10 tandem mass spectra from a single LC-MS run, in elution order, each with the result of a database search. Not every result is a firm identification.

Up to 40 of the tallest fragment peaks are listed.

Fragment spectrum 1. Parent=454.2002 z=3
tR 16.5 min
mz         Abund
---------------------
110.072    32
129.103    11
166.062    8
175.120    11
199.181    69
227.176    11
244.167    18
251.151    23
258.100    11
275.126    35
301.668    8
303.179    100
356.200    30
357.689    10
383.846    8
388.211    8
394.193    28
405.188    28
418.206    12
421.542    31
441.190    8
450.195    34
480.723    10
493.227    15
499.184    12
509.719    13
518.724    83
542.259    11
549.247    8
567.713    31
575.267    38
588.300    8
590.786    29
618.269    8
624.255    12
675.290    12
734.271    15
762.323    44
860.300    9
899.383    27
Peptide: IIHHSGS[Phospho]MDQR - probable
Modified residues: phosphorylation on S7 | Backbone bonds with an ion: 8 of 10 | Neutral mass: 1359.579 Da
Fragment assignments:
y(2): 303.179
y(9)-H3PO4²⁺: 518.724
a(2): 199.181
y(7)-H3PO4: 762.323
y(10)-H3PO4²⁺: 575.267
y(4)²⁺: 275.126
y(8)-H3PO4²⁺: 450.195
immonium H: 110.072
y(9)²⁺: 567.713
precursor-H3PO4³⁺: 421.542
y(8)-H3PO4: 899.383
b(4)²⁺: 251.151
y(3): 418.206
y(8)²⁺: 499.184
y(10)²⁺: 624.255
y(6)-H3PO4: 675.290
b(2): 227.176
y(1): 175.120
b(7)-H3PO4²⁺: 357.689
b(9)-H3PO4²⁺: 480.723
y(7): 860.300
y(5)-H3PO4: 618.269
internal IHH: 388.211
y(4): 549.247

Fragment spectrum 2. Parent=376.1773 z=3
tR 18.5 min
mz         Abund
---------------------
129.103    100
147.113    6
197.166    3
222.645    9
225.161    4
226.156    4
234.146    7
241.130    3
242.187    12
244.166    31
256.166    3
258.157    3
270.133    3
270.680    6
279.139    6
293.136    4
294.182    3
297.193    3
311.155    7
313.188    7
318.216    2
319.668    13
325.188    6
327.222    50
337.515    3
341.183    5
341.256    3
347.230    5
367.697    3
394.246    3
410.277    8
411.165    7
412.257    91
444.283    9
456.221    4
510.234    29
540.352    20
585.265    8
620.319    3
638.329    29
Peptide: TRES[Phospho]EPLSK - probable
Modified residues: phosphorylation on S4 | Backbone bonds with an ion: 5 of 8 | Neutral mass: 1125.510 Da
Fragment assignments:
y(1)-H2O: 129.103
y(4): 444.283
y(4)²⁺: 222.645
b(5)-H3PO4: 585.265
y(2): 234.146
y(1): 147.113
y(3): 347.230
b(4)-H3PO4: 456.221
b(5)-H3PO4²⁺: 293.136
b(2)-NH3: 241.130
b(2): 258.157

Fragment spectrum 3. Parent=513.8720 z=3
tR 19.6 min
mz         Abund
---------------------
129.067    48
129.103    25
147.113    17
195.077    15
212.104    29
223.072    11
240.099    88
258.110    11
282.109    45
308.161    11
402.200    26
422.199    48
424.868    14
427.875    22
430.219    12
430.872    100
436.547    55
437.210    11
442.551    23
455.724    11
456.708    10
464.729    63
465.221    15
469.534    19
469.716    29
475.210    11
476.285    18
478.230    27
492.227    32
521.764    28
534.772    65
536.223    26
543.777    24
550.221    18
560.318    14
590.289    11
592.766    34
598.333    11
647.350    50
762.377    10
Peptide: EQLS[Phospho]TS[Phospho]EENSKK - likely; or EQLST[Phospho]S[Phospho]EENSKK - unlikely; or EQLS[Phospho]TSEENS[Phospho]KK - unlikely
Neutral mass: 1538.594 Da
Fragment assignments under the best match:
b(2)-H2O: 240.099
y(10)-H3PO4²⁺: 592.766
y(7)-H3PO4²⁺: 402.200
y(9)-H3PO4²⁺: 536.223
y(1)-H2O: 129.103
y(4): 476.285
y(1): 147.113
b(2): 258.110

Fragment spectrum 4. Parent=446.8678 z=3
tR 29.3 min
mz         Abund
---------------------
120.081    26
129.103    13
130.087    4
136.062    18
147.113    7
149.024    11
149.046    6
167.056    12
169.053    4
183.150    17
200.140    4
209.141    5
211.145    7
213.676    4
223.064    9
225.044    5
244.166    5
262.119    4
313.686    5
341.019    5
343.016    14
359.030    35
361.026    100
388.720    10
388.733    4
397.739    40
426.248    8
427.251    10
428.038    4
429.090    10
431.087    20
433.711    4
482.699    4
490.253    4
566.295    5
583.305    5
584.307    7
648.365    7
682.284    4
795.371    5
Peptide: FNISSHNQS[Phospho]PK - likely; or FNIS[Phospho]SHNQSPK - unlikely; or FNISS[Phospho]HNQSPK - unlikely
Neutral mass: 1337.582 Da
Fragment assignments under the best match:
immonium F: 120.081
y(1)-H2O: 129.103
y(1): 147.113
y(2): 244.166
y(9)-H3PO4²⁺: 490.253
y(8)-H3PO4²⁺: 433.711
y(8)²⁺: 482.699
y(1)-NH3: 130.087
b(2): 262.119

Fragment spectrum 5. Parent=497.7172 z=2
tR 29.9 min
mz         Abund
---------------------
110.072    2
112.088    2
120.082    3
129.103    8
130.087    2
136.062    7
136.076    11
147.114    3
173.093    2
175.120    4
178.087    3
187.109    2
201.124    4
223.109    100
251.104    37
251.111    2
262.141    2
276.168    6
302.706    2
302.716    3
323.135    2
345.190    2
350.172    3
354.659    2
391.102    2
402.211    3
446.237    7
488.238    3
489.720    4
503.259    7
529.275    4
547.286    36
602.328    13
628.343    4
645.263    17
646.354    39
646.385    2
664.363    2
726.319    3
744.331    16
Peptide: SYVTTS[Phospho]TR - likely; or SYVTT[Phospho]STR - unlikely
Neutral mass: 993.420 Da
Fragment assignments under the best match:
a(2): 223.109
y(6)-H3PO4: 646.354
b(2): 251.104
y(5)-H3PO4: 547.286
y(5): 645.263
y(6): 744.331
immonium Y: 136.076
y(4)-H3PO4: 446.237
y(2): 276.168
internal VT: 201.124
y(1): 175.120
b(3): 350.172
y(6)-H2O: 726.319
immonium R-NH3: 112.088
y(3)-H3PO4: 345.190
y(5)²⁺: 323.135

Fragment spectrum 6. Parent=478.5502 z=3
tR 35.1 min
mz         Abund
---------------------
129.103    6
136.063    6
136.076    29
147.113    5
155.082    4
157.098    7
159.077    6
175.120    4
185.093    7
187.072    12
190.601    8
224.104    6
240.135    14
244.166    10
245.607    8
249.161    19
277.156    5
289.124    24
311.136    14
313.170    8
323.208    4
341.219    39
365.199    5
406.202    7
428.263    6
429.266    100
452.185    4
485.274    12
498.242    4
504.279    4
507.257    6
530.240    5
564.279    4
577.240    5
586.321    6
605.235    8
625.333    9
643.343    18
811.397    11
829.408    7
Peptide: SPGS[Phospho]PVGEGTGSPPK - likely; or S[Phospho]PGSPVGEGTGSPPK - unlikely
Neutral mass: 1432.629 Da
Fragment assignments under the best match:
y(3): 341.219
y(7): 643.343
b(4)-H3PO4: 311.136
y(5): 485.274
y(9)-H2O: 811.397
y(2): 244.166
y(7)-H2O: 625.333
b(6): 605.235
y(7)-H2O²⁺: 313.170
a(2): 157.098
b(2): 185.093
y(9): 829.408
y(9)-H2O²⁺: 406.202
y(1)-H2O: 129.103
b(6)-H3PO4: 507.257
b(3)-H2O: 224.104
y(6): 586.321
a(6): 577.240
y(1): 147.113
y(3)-H2O: 323.208
b(7)-H3PO4: 564.279

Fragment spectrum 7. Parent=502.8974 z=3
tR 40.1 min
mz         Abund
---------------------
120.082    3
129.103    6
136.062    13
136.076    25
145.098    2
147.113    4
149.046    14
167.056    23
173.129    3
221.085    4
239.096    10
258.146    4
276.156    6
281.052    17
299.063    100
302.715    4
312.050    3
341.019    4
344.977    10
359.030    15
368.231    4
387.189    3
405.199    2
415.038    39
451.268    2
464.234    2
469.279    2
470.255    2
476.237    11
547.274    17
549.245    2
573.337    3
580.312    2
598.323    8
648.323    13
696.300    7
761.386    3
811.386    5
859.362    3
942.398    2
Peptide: KGS[Phospho]ITEYTAAEEK - probable; or KGSIT[Phospho]EYTAAEEK - unlikely
Modified residues: phosphorylation on S3 | Backbone bonds with an ion: 7 of 12 | Neutral mass: 1505.670 Da
Fragment assignments under the best match:
immonium Y: 136.076
y(5): 547.274
y(6): 648.323
y(4): 476.237
b(6)-H3PO4: 598.323
b(6): 696.300
y(1)-H2O: 129.103
y(2): 276.156
y(7): 811.386
y(1): 147.113
y(2)-H2O: 258.146
b(4)-H3PO4: 368.231
y(3)-H2O: 387.189
b(7): 859.362
b(7)-H3PO4: 761.386
b(5)-H3PO4: 469.279
b(8)-H2O: 942.398
y(3): 405.199
b(5)-H2O: 549.245

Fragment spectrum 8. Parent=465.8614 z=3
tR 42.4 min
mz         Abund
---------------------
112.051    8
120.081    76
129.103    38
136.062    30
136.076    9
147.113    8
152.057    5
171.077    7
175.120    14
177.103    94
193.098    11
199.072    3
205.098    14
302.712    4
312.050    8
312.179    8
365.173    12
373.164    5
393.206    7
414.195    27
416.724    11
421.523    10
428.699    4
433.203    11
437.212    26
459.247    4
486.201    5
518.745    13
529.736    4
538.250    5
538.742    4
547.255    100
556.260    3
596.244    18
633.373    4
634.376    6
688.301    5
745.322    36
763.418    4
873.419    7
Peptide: GFGYKGS[Phospho]C[Carbamidomethyl]FHR - confident
Modified residues: phosphorylation on S7 and carbamidomethylation on C8 | Backbone bonds with an ion: 5 of 10 | Neutral mass: 1394.562 Da
Fragment assignments:
y(9)-H3PO4²⁺: 547.255
a(2): 177.103
immonium F: 120.081
y(6)-H3PO4: 745.322
y(7)-H3PO4²⁺: 437.212
y(9)²⁺: 596.244
y(1): 175.120
b(2): 205.098
y(8)-H3PO4²⁺: 518.745
precursor-H3PO4³⁺: 433.203
immonium Y: 136.076
y(2): 312.179
y(7)-H3PO4: 873.419
y(7)²⁺: 486.201
y(6)-H3PO4²⁺: 373.164
y(5)-H3PO4: 688.301
y(3): 459.247

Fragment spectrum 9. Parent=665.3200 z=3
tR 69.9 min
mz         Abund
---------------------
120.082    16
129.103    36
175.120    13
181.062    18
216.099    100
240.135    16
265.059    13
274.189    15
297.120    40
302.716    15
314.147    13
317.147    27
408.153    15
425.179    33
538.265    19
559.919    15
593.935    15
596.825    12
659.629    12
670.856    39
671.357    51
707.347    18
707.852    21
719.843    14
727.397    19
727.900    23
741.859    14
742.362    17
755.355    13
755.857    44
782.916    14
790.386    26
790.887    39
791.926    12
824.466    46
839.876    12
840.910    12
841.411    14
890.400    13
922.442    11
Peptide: EGQQLMQEKPELAAS[Phospho]VR - probable
Modified residues: phosphorylation on S15 | Backbone bonds with an ion: 4 of 16 | Neutral mass: 1992.938 Da
Fragment assignments:
y(12)-H3PO4²⁺ M+1: 671.357
y(8)-H3PO4: 824.466
b(3)-H2O: 297.120
y(12)-H3PO4²⁺: 670.856
b(4)-H2O: 425.179
b(5)-H2O: 538.265
y(2): 274.189
y(12)²⁺: 719.843
y(1): 175.120
internal GQQ: 314.147
y(8): 922.442

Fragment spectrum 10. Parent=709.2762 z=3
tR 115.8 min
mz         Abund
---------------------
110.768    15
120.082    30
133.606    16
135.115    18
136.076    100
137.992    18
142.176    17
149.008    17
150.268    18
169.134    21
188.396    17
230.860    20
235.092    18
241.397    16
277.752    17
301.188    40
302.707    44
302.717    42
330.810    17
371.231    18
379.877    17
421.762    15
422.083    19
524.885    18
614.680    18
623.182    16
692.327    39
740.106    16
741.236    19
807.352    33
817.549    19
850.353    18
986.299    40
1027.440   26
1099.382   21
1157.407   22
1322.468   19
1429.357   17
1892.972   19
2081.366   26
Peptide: [Acetyl]-MY[Phospho]TSHEDIGYDFEDGPK - likely; or [Acetyl]-MYTS[Phospho]HEDIGYDFEDGPK - unlikely
Neutral mass: 2124.807 Da
Fragment assignments under the best match:
immonium Y: 136.076
y(3): 301.188
b(7): 986.299
y(6): 692.327
y(7): 807.352
immonium F: 120.082
y(9): 1027.440
b(8): 1099.382

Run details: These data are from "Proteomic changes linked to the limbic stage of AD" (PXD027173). Organism(s): Homo sapiens. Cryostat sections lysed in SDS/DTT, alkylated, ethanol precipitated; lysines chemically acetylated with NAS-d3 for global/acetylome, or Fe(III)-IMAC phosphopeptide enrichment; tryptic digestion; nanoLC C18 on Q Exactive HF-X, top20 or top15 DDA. Conditions of this sample: material: brain tissue, perirhinal cortex; clinical group: Alzheimer's disease (Braak stage III-IV); extract: Fe(III)-IMAC phosphopeptide enrichment. Cleavage enzyme: trypsin. Fragmentation method: HCD.